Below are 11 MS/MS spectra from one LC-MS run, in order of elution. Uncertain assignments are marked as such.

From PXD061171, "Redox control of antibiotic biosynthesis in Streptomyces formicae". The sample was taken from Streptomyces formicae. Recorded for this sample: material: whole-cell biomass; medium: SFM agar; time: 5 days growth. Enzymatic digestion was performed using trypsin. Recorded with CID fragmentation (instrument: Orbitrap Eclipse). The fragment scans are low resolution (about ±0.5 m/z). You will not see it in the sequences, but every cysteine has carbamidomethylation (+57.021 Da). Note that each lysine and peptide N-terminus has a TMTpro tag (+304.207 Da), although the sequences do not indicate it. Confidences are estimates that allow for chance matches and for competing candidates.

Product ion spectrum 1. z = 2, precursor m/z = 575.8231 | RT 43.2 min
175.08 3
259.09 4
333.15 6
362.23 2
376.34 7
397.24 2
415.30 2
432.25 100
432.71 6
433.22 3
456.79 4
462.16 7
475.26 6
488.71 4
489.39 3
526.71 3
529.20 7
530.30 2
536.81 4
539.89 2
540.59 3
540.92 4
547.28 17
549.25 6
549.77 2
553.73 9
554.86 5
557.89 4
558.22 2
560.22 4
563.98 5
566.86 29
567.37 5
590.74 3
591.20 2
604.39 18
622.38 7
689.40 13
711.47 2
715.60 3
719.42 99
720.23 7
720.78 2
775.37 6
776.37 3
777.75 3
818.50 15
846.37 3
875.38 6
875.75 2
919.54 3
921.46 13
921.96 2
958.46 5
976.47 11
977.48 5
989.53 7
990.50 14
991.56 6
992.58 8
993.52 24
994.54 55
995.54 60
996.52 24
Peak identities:
175.08 y(1)+ +R
432.25 y(4)+ +GVT
547.28 y(5)+ +N(+0.98)
362.23 b(1)+ +G
475.26 b(2)+ +L
604.39 b(3)+ +E
719.42 b(4)+ +N(+0.98)
875.38 b(6)+ +GV
976.47 b(7)+ +T
259.09 y(2)-NH3+
415.30 y(4)-NH3+
529.20 y(5)-H2O+
958.46 b(7)-H2O+
566.86 p-H2O++
720.23 b(4)+ iso1
977.48 b(7)+ iso1
Top hit: GLEN(+0.98)GVTR (more likely than not); alternatively GIEN(+0.98)GVTR (less likely)
I/L variants: identical fragment masses.

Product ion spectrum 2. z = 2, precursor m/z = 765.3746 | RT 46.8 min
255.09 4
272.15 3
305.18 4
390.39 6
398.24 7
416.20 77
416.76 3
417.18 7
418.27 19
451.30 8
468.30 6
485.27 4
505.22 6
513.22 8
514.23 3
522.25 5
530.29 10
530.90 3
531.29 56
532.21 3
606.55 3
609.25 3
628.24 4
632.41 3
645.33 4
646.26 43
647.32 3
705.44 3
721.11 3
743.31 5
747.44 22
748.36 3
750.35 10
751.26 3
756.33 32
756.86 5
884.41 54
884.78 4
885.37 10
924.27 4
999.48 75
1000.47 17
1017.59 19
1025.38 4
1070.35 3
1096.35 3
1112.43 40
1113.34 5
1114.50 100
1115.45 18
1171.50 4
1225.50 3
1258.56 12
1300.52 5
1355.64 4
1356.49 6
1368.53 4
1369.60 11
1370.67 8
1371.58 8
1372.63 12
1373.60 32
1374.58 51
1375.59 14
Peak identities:
272.15 y(2)+ +PR
416.20 y(4)+ +GS
531.29 y(5)+ +N(+0.98)
646.26 y(6)+ +D
924.27 y(8)+ +YD
1025.38 y(9)+ +T
1112.43 y(10)+ +S
418.27 b(1)+ +I
505.22 b(2)+ +S
884.41 b(5)+ +TYD
999.48 b(6)+ +D
1114.50 b(7)+ +N(+0.98)
1171.50 b(8)+ +G
1258.56 b(9)+ +S
1355.64 b(10)+ +P
255.09 y(2)-NH3+
398.24 y(4)-H2O+
628.24 y(6)-H2O+
743.31 y(7)-H2O+
390.39 a(1)+
513.22 y(5)-H2O+ or y(9)++
756.33 p-H2O++
532.21 y(5)+ iso1
647.32 y(6)+ iso1
1000.47 b(6)+ iso1
1113.34 y(10)+ iso1
1115.45 b(7)+ iso1
Top hit: ISTYDDN(+0.98)GSPR (almost certain)
Precursor error: +1.1 ppm
Intensity explained: 67%
Backbone bonds with an ion: 9 of 10
Source protein: cAMP-binding proteins-catabolite gene activator and regulatory subunit of cAMP-dependent protein kinase (KY5_2744, A0A291Q809)
Order taken from the database: Y4-D5

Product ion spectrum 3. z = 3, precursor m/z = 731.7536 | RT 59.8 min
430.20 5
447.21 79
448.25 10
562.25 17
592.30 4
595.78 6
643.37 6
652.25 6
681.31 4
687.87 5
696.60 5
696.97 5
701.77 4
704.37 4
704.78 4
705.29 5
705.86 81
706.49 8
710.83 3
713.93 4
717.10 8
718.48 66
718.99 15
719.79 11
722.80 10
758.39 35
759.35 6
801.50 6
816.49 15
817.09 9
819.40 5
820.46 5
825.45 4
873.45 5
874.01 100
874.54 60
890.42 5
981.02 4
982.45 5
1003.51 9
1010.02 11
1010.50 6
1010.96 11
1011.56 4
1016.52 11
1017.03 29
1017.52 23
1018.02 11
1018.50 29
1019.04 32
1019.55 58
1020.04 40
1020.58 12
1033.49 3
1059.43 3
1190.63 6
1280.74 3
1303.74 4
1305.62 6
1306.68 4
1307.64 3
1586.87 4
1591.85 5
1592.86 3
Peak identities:
447.21 y(4)+
562.25 y(5)+ +N(+0.98)
758.39 y(7)+ +PV
1190.63 y(8)+ +K
1303.74 y(9)+ +L
687.87 y(10)++ +A
592.30 b(3)+ +SAE
706.49 b(4)+ +N
819.40 b(5)+ +L
890.42 b(6)+ +A
1003.51 b(7)+ +L
718.48 b(8)++ +K
816.49 b(10)++ +PV
874.01 b(11)++ +N(+0.98)
1010.02 b(14)++ +GTN
430.20 y(4)-NH3+
873.45 b(6)-NH3+
448.25 y(4)+ iso1
759.35 y(7)+ iso1
Top hit: SAENLALKPVN(+0.98)GTNR (almost certain)
Precursor error: -0.9 ppm
Intensity explained: 41%
Backbone bonds with an ion: 9 of 14
Source protein: Putative secreted protein (KY5_0172, A0A291Q0G6)
Order taken from the database: S1-E3, P9-V10, G12-N14

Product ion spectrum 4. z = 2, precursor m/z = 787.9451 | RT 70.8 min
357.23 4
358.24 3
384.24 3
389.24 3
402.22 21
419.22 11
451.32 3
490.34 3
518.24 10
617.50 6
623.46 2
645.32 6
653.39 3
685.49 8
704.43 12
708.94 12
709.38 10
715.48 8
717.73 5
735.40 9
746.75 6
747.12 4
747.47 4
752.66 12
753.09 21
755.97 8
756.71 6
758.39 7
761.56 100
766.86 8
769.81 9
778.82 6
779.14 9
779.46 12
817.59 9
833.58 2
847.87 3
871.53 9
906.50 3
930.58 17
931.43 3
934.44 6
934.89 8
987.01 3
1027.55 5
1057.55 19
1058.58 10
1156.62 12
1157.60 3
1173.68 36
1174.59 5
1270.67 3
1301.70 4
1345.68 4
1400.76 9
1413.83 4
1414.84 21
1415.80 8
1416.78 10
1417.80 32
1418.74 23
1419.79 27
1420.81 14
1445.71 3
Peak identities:
402.22 y(3)+ +QVR
645.32 y(5)+ +QN(+0.98)
758.39 y(6)+ +I
871.53 y(7)+ +L
1057.55 y(9)+ +GE
1156.62 y(10)+ +V
419.22 b(1)+ +N
518.24 b(2)+ +V
704.43 b(4)+ +GE
817.59 b(5)+ +L
930.58 b(6)+ +I
1173.68 b(8)+ +QN(+0.98)
1301.70 b(9)+ +Q
1400.76 b(10)+ +V
384.24 y(3)-H2O+
490.34 a(2)+
779.14 p-H2O++
931.43 b(6)+ iso1
1157.60 y(10)+ iso1
1174.59 b(8)+ iso1
Top hit: NVGELIQN(+0.98)QVR (almost certain)
Precursor error: +0.5 ppm
Intensity explained: 31%
Backbone bonds with an ion: 8 of 10
Source protein: DNA-directed RNA polymerase subunit beta (rpoB, A0A291QE99)
Order taken from the database: G3-E4, Q7-N8

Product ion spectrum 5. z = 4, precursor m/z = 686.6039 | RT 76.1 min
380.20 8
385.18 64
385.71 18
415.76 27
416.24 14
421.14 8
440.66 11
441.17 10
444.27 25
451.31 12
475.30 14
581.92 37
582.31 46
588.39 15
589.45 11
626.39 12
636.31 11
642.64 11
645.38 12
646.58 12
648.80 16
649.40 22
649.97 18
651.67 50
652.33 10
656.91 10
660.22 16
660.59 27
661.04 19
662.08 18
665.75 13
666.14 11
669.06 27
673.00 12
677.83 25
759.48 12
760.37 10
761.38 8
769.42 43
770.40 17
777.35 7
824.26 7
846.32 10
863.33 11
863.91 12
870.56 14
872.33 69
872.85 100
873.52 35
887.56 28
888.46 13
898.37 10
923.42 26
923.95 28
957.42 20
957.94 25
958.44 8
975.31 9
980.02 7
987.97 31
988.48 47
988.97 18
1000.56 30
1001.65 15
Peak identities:
421.14 y(3)+ +FVR
769.42 y(7)+
385.18 y(7)++
898.37 y(8)+ +E
872.85 y(14)++
582.31 y(14)+++
957.42 y(16)++ +GI
475.30 b(2)+ +GL
588.39 b(3)+ +L
645.38 b(4)+ +G
759.48 b(5)+ +N
380.20 b(5)++
887.56 b(7)+ +AG
1000.56 b(8)+ +I
777.35 b(12)++
923.42 b(14)++ +YE
988.48 b(15)++ +E
770.40 y(7)+ iso1
888.46 b(7)+ iso1
1001.65 b(8)+ iso1
Top hit: GLLGNAGIPHEW(+3.99)YEEPGGHFVR (highly likely)
Precursor error: +0.9 ppm
Intensity explained: 40%
Backbone bonds with an ion: 11 of 21
Source protein: Acyl-CoA:diacylglycerol acyltransferase (KY5_0218c, A0A291Q153)
Order taken from the database: G1-L2, P9-W12, Y13-E14, P16-H19, F20-R22

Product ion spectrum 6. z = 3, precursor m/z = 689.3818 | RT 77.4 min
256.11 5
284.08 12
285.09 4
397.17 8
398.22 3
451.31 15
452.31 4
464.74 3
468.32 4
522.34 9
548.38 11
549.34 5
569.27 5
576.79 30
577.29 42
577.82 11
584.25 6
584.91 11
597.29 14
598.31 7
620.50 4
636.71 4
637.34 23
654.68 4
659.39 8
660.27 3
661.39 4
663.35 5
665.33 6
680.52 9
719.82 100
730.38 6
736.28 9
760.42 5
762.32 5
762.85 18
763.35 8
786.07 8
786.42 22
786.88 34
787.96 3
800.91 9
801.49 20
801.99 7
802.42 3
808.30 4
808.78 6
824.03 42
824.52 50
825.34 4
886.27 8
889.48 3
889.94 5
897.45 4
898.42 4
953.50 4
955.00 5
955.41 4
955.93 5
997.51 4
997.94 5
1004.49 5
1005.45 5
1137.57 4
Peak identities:
451.31 y(1)+ +K
659.39 y(3)+ +HA
730.38 y(4)+ +A
464.74 y(6)++ +VV
637.34 y(9)++ +ETD
1137.57 b(7)+
569.27 b(7)++
1004.49 b(6)-H2O+
522.34 y(2)+ or y(7)++
452.31 y(1)+ iso1
660.27 y(3)+ iso1
Top hit: WFGPETDVVAHAK with an M+1 precursor (about even)

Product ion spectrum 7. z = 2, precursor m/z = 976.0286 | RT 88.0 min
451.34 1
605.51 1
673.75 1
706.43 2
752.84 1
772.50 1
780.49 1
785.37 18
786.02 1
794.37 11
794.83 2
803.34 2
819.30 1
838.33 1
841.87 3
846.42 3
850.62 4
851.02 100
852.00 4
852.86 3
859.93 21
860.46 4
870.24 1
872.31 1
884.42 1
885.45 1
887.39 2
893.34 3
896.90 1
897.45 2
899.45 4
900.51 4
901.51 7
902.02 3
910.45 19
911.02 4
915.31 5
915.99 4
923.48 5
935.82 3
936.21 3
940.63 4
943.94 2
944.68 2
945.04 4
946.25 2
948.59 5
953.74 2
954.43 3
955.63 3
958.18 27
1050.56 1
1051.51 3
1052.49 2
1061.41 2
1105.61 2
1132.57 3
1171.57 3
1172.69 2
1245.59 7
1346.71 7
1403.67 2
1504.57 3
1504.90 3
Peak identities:
1105.61 y(11)+
846.42 b(5)+
1061.41 b(7)+ +SQ
1132.57 b(8)+ +A
1245.59 b(9)+ +L
1346.71 b(10)+ +T
1403.67 b(11)+ +G
Top hit: ANCPVSQALTGTTITL (highly likely)
Precursor error: +0.5 ppm
Intensity explained: 8%
Backbone bonds with an ion: 6 of 15
Source protein: Organic hydroperoxide resistance protein (KY5_6875, A0A291QKA8)
Cleavage: one end was not made by the enzyme
Order taken from the database: A1-V5, S6-Q7, T12-L16

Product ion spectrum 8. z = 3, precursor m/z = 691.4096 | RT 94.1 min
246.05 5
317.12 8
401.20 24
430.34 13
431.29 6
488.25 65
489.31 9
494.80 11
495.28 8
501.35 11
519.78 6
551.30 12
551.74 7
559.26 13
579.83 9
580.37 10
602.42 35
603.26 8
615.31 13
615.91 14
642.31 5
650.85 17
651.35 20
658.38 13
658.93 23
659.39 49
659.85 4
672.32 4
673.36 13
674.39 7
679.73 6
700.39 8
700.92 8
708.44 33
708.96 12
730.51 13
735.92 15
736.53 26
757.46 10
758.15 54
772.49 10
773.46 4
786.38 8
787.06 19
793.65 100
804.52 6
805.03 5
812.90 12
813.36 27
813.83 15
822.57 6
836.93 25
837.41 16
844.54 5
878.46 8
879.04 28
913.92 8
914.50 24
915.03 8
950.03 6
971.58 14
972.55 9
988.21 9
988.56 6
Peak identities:
246.05 y(2)+ +AR
317.12 y(3)+ +A
430.34 y(4)+ +L
501.35 y(5)+ +A
602.42 y(6)+ +T
673.36 y(7)+ +A
772.49 y(8)+ +V
971.58 y(11)+ +GAA
988.56 b(8)+
579.83 b(10)++ +IG
615.31 b(11)++ +A
651.35 b(12)++ +A
700.39 b(13)++ +V
735.92 b(14)++ +A
878.46 b(17)++ +TAL
913.92 b(18)++ +A
603.26 y(6)+ iso1
674.39 y(7)+ iso1
773.46 y(8)+ iso1
972.55 y(11)+ iso1
Top hit: LVTGAGQGIGAAVATALAAR (highly likely)
Precursor error: -0.2 ppm
Intensity explained: 22%
Backbone bonds with an ion: 11 of 19
Source protein: 2,3-dihydro-2,3-dihydroxybenzoate dehydrogenase (KY5_3428, A0A291QA94)
Cleavage: one end was not made by the enzyme
Order taken from the database: L1-G8, A19-R20

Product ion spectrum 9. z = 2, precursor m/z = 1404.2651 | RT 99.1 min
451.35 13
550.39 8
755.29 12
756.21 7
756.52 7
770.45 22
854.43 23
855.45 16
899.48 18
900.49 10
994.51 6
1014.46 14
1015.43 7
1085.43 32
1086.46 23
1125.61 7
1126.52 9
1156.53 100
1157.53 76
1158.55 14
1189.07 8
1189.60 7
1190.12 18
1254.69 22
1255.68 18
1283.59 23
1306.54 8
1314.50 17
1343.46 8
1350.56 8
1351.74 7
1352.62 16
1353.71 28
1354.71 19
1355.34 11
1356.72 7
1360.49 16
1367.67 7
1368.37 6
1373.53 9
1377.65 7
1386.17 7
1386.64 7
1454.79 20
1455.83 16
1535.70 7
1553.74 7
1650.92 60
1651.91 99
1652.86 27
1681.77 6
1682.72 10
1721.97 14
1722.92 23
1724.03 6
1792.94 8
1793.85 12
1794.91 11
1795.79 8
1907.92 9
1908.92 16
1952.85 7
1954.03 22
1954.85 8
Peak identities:
451.35 y(1)+ +K
550.39 y(2)+ +V
770.45 y(4)+ +GY
899.48 y(5)+ +E
1125.61 y(7)+ +LI
1254.69 y(8)+ +E
1353.71 y(9)+ +V
1454.79 y(10)+ +T
1553.74 y(11)+ +V
1650.92 y(12)+ +P
1721.97 y(13)+ +A
1792.94 y(14)+ +A
1126.52 y(18)++
755.29 b(4)+
854.43 b(5)+ +V
1014.46 b(6)+ +C
1085.43 b(7)+ +A
1156.53 b(8)+ +A
1352.62 b(10)+ +PV
1681.77 b(13)+ +TVE
1794.91 b(14)+ +L
1907.92 b(15)+ +I
994.51 y(6)-H2O+
756.21 b(4)+ iso1
855.45 b(5)+ iso1
900.49 y(5)+ iso1
1015.43 b(6)+ iso1
1086.46 b(7)+ iso1
1157.53 b(8)+ iso1
1255.68 y(8)+ iso1
1354.71 y(9)+ iso1
1455.83 y(10)+ iso1
1795.79 b(14)+ iso1
Top hit: SYAEVCAAPVTVELIEGYVK with an M+1 precursor (almost certain)
Intensity explained: 60%
Backbone bonds with an ion: 16 of 19
Source protein: Long-chain-fatty-acid--CoA ligase (KY5_2677c, A0A291Q882)
Order taken from the database: S1-Y2, A3-E4, G17-Y18

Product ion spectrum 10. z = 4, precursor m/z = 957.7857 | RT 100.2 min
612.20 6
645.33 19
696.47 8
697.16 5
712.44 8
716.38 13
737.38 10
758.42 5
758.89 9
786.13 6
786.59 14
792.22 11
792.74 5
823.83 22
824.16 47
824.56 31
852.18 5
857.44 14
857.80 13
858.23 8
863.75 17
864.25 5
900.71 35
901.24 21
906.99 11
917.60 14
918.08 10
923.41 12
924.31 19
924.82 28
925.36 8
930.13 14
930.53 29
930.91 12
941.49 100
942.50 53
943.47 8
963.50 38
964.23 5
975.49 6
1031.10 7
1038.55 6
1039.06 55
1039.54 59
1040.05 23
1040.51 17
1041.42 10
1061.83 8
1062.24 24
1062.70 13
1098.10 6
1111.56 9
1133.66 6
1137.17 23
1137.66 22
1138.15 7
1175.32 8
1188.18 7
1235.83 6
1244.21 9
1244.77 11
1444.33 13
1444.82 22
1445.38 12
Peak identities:
645.33 y(5)+
716.38 y(6)+ +A
941.49 y(8)+ +PQ
1111.56 y(10)+ +AV
737.38 b(1)+ +K
696.47 b(7)++
917.60 b(12)++
1039.54 b(14)++ +DQ
1137.17 b(16)++ +PV
1244.21 b(18)++ +TL
1444.82 b(22)++
923.41 y(8)-H2O+
942.50 y(8)+ iso1
Top hit: KFPALLITANGVDQPVTLTEAVPQAPNQTW (highly likely)
Precursor error: +0.5 ppm
Intensity explained: 32%
Backbone bonds with an ion: 10 of 29
Source protein: Uncharacterized protein (KY5_5610, A0A291QGE9)
Cleavage: one end was not made by the enzyme
Order taken from the database: F2-I7, T8-V12, D13-Q14, P15-V16, T17-L18, T19-E20, A21-V22, P23-Q24, P26-W30

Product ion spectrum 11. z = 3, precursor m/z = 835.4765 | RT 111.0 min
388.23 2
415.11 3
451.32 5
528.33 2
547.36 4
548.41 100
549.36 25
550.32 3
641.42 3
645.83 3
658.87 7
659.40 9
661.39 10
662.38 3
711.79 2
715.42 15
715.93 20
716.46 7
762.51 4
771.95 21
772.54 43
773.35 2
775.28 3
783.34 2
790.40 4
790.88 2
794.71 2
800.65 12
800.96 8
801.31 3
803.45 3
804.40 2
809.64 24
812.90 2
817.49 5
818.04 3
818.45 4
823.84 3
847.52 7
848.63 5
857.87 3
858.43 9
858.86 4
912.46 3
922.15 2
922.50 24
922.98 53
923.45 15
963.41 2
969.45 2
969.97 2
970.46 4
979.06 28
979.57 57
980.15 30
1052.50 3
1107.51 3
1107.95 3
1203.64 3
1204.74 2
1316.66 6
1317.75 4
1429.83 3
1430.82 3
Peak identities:
451.32 y(1)+ +K
548.41 y(2)+ +P
661.39 y(3)+ +L
790.40 y(4)+ +E
847.52 y(5)+ +G
818.04 y(12)++
969.45 b(6)+
1203.64 b(8)+ +AY
1316.66 b(9)+ +L
658.87 b(9)++
1429.83 b(10)+ +L
715.42 b(10)++
771.95 b(11)++ +I
858.43 b(13)++ +N(+0.98)G
922.98 b(14)++ +E
979.06 b(15)++ +L
549.36 y(2)+ iso1
662.38 y(3)+ iso1
1204.74 b(8)+ iso1
1317.75 b(9)+ iso1
1430.82 b(10)+ iso1
Top hit: STFTEVAYLLIN(+0.98)GELPK (highly likely)
Precursor error: +0.2 ppm
Intensity explained: 48%
Backbone bonds with an ion: 11 of 16
Source protein: Citrate synthase (KY5_2891c, A0A291Q874)
Order taken from the database: S1-E5, A7-Y8